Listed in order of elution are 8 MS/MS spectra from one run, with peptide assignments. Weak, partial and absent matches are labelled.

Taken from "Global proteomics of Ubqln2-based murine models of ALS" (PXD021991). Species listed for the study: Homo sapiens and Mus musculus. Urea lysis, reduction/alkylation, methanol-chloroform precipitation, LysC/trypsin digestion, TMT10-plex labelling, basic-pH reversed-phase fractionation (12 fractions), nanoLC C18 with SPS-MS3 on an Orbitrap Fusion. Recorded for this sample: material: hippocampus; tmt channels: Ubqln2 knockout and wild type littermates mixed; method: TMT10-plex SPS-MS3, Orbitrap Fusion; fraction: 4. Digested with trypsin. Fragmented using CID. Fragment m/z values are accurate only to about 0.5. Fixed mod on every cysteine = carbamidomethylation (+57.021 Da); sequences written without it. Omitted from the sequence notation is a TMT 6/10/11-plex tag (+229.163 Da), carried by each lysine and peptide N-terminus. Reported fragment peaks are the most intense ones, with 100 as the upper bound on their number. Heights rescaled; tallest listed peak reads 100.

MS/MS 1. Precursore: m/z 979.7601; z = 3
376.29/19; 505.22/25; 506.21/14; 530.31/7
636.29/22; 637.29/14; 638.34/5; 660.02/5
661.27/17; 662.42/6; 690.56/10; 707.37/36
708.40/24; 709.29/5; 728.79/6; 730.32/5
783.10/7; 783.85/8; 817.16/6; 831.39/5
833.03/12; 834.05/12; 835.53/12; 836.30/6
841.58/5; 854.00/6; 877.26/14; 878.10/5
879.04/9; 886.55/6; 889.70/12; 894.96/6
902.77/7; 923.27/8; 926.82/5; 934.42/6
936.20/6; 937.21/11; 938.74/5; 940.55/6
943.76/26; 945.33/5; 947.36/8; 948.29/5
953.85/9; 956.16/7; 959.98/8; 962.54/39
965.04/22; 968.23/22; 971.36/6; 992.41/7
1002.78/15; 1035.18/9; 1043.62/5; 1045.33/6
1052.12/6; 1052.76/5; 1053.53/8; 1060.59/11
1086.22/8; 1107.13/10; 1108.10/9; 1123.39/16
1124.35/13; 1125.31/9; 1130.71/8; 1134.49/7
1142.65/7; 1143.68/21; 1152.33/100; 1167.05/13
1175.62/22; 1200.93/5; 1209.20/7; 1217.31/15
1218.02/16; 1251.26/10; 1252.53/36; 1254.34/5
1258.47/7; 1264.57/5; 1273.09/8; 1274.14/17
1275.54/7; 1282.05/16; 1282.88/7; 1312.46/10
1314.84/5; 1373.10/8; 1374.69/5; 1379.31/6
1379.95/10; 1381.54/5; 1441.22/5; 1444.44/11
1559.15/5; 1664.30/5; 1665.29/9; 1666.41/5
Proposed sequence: M[+15.9949]ASPGSGFWSFGSEDGSGDSENPGTAR picked at isotope +2, weak, 40%
Labelled peaks:
* 831.39 = y8
* 1052.12 = y20++
* 1152.33 = y23++
* 1200.93 = y24++
* 894.96 = b15++
* 923.27 = b16++
* 1218.02 = b22++
* 833.03 = y17-H2O++
* 1143.68 = y23-H2O++
* 962.54 = b8-H2O
* 661.27 = a5

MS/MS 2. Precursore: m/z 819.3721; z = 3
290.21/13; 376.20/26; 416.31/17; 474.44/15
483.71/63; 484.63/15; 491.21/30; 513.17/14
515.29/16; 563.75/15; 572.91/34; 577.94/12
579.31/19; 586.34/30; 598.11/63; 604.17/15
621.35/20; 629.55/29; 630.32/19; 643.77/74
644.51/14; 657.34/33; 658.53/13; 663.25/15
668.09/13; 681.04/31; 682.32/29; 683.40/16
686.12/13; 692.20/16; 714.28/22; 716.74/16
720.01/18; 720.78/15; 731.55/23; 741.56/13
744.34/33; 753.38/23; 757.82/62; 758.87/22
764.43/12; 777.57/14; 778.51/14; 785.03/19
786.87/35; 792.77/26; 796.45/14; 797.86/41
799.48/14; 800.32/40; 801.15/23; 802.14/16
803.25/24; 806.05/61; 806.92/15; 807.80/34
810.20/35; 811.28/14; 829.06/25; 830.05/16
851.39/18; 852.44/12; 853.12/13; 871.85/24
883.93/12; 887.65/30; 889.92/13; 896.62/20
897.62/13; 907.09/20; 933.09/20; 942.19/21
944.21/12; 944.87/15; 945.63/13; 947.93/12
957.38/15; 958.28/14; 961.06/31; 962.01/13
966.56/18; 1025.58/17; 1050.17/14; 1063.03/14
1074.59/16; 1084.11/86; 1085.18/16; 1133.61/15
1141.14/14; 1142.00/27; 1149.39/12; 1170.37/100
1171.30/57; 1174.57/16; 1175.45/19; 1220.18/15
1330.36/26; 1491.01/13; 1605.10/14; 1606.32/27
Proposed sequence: SVVAAGHDCCPMLFNYDDR, very strong, 99%
PTMs: only the fixed ones
Chemical formula: C101[13C]4H159N28[15N]O33S3
Cleavage: one end was not made by the enzyme
Labelled peaks:
* 290.21 = y2
* 682.32 = y5
* 942.19 = y7
* 1170.37 = y9
* 1330.36 = y10
* 803.25 = y12++
* 871.85 = y13++
* 681.04 = y17+++
* 416.31 = b2
* 515.29 = b3
* 586.34 = b4
* 657.34 = b5
* 851.39 = b7
* 966.56 = b8
* 483.71 = b8++
* 563.75 = b9++
* 643.77 = b10++
* 692.20 = b11++
* 757.82 = b12++
* 944.87 = b15++
* 1084.11 = b17++
* 714.28 = b6 or y18+++
* 658.53 = b5 isotope
* 683.40 = y5 isotope
* 852.44 = b7 isotope
* 1171.30 = y9 isotope

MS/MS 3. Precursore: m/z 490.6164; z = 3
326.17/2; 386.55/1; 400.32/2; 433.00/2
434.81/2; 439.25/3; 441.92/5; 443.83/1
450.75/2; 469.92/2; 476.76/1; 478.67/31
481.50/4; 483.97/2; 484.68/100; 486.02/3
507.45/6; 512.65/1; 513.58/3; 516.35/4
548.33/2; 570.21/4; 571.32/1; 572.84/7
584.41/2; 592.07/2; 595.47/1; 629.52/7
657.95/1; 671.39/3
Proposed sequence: AALVGGTTMIIGH, strong, 95%
PTMs: only the fixed ones
Chemical formula: C62[13C]4H113N16[15N]O18S
Cleavage: one end was not made by the enzyme
Labelled peaks:
* 439.25 = y4
* 570.21 = y5
* 671.39 = y6
* 584.41 = b4
* 400.32 = b7++
* 516.35 = b9++
* 572.84 = b10++
* 629.52 = b11++
* 484.68 = precursor-H2O+++
* 571.32 = y5 isotope

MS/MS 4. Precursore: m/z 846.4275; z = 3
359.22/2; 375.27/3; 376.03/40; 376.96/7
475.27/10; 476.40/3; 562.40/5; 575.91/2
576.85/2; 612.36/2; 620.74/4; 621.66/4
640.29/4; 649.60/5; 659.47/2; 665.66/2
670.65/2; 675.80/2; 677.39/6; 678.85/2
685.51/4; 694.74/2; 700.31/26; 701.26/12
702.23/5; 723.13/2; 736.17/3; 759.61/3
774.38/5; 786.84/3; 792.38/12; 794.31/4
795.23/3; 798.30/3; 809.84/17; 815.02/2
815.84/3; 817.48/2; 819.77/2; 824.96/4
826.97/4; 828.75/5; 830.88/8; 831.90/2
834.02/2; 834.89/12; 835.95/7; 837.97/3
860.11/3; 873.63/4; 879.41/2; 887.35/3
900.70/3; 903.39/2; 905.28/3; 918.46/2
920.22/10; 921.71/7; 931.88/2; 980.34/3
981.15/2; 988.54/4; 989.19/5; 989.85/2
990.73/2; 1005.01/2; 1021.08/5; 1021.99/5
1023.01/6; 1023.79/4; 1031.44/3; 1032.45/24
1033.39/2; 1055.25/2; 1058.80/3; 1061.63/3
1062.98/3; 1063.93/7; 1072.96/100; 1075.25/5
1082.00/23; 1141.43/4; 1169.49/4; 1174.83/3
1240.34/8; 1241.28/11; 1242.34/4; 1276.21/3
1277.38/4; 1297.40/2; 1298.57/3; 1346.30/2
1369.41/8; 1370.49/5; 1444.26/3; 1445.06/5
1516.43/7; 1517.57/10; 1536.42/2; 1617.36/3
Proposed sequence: VEELPGDN[+0.9840]GVEFTQDDSVK, moderate, 80%
Labelled peaks:
* 376.03 = y1
* 475.27 = y2
* 677.39 = y4
* 792.38 = y5
* 920.22 = y6
* 1297.40 = y9
* 700.31 = b4
* 1141.43 = b9
* 1240.34 = b10
* 1369.41 = b11
* 809.84 = b13++
* 1032.45 = b17++
* 1082.00 = b18++
* 1072.96 = b18-H2O++ or b18-NH3++
* 376.96 = y1 isotope
* 476.40 = y2 isotope
* 701.26 = b4 isotope
* 1370.49 = b11 isotope

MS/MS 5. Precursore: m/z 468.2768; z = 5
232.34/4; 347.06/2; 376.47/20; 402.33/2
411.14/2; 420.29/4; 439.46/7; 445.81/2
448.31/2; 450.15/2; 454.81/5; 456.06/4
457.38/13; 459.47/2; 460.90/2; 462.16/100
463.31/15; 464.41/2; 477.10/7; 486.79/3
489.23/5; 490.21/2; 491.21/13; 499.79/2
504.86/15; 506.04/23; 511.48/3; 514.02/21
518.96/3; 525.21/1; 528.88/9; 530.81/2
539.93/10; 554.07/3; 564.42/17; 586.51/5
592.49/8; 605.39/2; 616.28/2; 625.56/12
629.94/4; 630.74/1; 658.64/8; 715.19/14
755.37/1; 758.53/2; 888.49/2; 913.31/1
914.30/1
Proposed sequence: KADIGIAMGISGSDVSK picked at isotope +1, very strong, 99%
PTMs: only the fixed ones
Chemical formula: C93[13C]12H181N22[15N]3O31S
Labelled peaks:
* 376.47 = y1
* 232.34 = y2++
* 511.48 = y8++
* 539.93 = y9++
* 605.39 = y10++
* 528.88 = b6++
* 564.42 = b7++
* 629.94 = b8++
* 715.19 = b10++
* 658.64 = b2 or b9++

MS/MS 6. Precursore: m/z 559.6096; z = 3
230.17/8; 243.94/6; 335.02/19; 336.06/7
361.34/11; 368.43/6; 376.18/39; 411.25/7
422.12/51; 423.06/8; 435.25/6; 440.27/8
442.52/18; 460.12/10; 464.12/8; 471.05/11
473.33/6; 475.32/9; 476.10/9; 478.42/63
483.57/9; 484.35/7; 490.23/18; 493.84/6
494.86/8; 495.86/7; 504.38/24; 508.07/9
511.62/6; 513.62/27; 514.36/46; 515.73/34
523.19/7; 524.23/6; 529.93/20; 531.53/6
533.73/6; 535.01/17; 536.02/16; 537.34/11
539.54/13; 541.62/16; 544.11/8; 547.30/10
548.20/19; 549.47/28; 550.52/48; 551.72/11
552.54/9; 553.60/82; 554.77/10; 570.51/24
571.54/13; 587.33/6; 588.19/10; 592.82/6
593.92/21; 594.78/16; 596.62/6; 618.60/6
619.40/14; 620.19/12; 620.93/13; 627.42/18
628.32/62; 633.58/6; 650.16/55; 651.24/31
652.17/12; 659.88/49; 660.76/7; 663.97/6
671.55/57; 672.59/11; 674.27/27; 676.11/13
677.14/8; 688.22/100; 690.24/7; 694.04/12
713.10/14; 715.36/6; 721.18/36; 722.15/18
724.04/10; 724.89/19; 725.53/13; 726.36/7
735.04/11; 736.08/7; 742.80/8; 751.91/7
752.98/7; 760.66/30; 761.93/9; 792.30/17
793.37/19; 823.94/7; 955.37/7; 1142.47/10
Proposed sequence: TFAWGYADLSCR picked at isotope +1, very strong, 99%
PTMs: only the fixed ones
Chemical formula: C73[13C]4H111N18[15N]O21S
Labelled peaks:
* 335.02 = y2
* 422.12 = y3
* 535.01 = y4
* 650.16 = y5
* 721.18 = y6
* 361.34 = y6++
* 442.52 = y7++
* 471.05 = y8++
* 792.30 = b5
* 955.37 = b6
* 478.42 = b6++
* 513.62 = b7++
* 628.32 = b9++
* 671.55 = b10++
* 460.12 = b2-H2O
* 553.60 = precursor-H2O+++
* 423.06 = y3 isotope
* 722.15 = y6 isotope

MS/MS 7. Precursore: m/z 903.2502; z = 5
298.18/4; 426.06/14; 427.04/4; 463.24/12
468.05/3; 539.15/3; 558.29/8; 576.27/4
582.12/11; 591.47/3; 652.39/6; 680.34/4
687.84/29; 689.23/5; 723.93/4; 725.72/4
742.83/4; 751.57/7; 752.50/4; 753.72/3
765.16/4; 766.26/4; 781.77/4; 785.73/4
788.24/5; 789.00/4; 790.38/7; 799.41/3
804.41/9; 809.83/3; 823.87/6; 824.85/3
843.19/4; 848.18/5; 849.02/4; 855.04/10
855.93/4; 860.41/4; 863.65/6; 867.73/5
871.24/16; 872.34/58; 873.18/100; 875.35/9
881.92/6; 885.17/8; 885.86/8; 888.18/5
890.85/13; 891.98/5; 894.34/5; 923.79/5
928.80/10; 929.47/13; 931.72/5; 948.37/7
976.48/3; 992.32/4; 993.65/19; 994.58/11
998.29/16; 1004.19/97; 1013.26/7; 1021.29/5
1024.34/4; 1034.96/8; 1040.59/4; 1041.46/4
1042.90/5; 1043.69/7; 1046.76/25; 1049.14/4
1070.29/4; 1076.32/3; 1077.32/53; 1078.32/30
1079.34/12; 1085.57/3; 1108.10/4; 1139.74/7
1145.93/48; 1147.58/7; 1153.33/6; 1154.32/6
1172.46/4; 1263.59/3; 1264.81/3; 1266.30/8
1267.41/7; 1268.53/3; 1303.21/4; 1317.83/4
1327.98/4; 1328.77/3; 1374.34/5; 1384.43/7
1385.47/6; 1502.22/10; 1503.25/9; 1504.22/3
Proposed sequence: EAQETCEPEAQPLEQGAAEEVELPGTEERPVLSSQSK picked at isotope +1, very strong, 98%
PTMs: only the fixed ones
Chemical formula: C184[13C]8H310N48[15N]2O72S
Protein match: Rho GTPase-activating protein 32 (Arhgap32, Q811P8)
Protein positions: 967-1003
Protein's organism: Mus musculus
Labelled peaks:
* 463.24 = y2
* 872.34 = y14++
* 929.47 = y15++
* 993.65 = y16++
* 890.85 = y23+++
* 1004.19 = y26+++
* 1046.76 = y27+++
* 1145.93 = y30+++
* 558.29 = b3
* 788.24 = b5
* 948.37 = b6
* 1077.32 = b7
* 687.84 = b10++
* 860.41 = y6-H2O
* 1078.32 = b7 isotope

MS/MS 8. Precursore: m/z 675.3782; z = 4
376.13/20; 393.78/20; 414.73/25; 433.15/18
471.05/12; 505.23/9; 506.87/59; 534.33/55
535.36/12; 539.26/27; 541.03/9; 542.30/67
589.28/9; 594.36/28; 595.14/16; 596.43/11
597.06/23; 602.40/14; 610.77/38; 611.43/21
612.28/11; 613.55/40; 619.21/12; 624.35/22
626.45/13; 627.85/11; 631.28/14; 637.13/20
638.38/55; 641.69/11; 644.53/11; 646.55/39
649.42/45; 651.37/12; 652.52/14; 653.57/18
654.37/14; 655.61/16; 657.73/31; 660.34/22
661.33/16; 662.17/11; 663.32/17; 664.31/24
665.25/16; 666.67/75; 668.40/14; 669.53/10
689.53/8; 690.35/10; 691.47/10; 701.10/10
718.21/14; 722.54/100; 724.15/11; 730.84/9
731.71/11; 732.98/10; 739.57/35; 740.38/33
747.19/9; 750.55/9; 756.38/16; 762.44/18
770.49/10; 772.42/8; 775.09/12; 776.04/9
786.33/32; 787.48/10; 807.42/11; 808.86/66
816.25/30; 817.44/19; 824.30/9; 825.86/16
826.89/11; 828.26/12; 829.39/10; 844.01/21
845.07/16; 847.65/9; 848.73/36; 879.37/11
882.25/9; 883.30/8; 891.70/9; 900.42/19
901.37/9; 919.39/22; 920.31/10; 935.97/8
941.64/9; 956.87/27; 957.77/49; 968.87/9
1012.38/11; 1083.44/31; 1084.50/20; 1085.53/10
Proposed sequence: RLEAELAAHEPAIQGVLDTGK and a sodium ion in place of a proton (+21.982 Da), position not fixed by the fragments, strong, 90%
Labelled peaks:
* 376.13 = y1
* 433.15 = y2
* 534.33 = y3
* 649.42 = y4
* 762.44 = y5
* 808.86 = y13++
* 844.01 = y14++
* 935.97 = y16++
* 941.64 = b6
* 506.87 = b7++
* 542.30 = b8++
* 610.77 = b9++
* 770.49 = b12++
* 613.55 = b15+++
* 646.55 = b16+++
* 722.54 = b18+++
* 1083.44 = b18++ or b8
* 535.36 = y3 isotope